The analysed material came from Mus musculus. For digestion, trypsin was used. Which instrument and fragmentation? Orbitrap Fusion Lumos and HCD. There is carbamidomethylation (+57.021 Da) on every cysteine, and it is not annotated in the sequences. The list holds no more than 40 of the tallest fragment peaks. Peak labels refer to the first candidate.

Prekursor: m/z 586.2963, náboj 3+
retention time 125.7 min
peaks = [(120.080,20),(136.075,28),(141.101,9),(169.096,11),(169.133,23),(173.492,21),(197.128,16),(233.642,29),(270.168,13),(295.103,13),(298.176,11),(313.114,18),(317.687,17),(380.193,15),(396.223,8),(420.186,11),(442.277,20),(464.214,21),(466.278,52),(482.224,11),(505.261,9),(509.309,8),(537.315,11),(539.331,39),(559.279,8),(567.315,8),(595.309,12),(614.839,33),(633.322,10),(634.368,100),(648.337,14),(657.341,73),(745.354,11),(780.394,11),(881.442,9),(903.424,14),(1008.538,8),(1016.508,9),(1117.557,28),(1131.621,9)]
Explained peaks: no ion series assigned
Proposed peptides: unidentified
Observed mass: 1755.867 Da